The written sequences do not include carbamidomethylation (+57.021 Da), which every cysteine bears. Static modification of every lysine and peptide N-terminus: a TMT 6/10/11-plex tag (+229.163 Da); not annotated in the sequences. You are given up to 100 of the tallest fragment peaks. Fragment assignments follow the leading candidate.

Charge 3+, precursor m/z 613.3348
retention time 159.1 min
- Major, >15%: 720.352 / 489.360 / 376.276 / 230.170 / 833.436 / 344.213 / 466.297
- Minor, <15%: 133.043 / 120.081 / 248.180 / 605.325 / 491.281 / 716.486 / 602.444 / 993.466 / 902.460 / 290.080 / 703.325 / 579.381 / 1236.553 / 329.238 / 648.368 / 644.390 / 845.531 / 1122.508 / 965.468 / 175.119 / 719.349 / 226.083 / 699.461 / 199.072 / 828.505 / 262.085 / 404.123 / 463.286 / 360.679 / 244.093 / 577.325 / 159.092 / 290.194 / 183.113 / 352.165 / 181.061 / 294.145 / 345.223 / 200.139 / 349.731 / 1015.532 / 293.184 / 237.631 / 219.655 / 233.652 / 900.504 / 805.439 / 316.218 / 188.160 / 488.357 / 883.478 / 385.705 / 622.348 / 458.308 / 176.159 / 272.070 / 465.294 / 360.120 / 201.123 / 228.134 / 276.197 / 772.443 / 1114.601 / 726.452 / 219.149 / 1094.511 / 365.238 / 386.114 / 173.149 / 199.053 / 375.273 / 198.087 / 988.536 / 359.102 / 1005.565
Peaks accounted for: 120.081 [immonium F]; 133.043 [immonium C(cam)]; 200.139 [internal NL-28]; 226.083 [internal EN-18]; 228.134 [internal NL]; 230.170 [cleaved tag]; 244.093 [internal EN]; 262.085 [internal CE-28]; 272.070 [internal CE-18]; 290.080 [internal CE]; 316.218 [a1]; 344.213 [b1]; 376.276 [y1]; 386.114 [internal CEN-18]; 404.123 [internal CEN]; 463.286 [a2]; 489.360 [y2]; 491.281 [b2]; 577.325 [a3]; 602.444 [y3]; 605.325 [b3]; 699.461 [y4-17]; 703.325 [b4-17]; 716.486 [y4]; 720.352 [b4]; 805.439 [a5]; 828.505 [y5-17]; 833.436 [b5]; 845.531 [y5]; 965.468 [a6]; 988.536 [y6-17]; 993.466 [b6]; 1005.565 [y6]; 1094.511 [a7]; 1122.508 [b7]; 1236.553 [b8]
Best candidate: NFNDLCENLLK (confidence 99%)
Mods: only the fixed ones | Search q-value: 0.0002 | Source protein: C2 domain-containing protein 5 (C2CD5, Q86YS7) | Precursor neutral mass: 1836.983 Da | Order not fixed by the main ion series: none
Probably co-isolated: VHLFVDQQWLAVR, 3+, precursor 614.02. Ions: 175.119 [y1]; 345.223 [y3]; 458.308 [y4]; 466.297 [b2]; 579.381 [b3]; 644.390 [y5]; 726.452 [b4]; 772.443 [y6]; 900.504 [y7]; 1015.532 [y8]; 1114.601 [y9]

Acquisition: This one is from Homo sapiens. Experimental condition: material: lung tissue; clinical group: never-smoker lung adenocarcinoma without EGFR or ALK alteration; extract: tryptic peptides, high-pH reversed-phase fraction, global proteome; fraction: 1. Enzymatic digestion was performed using trypsin. Fragmentation by HCD; spectra measured on Q Exactive.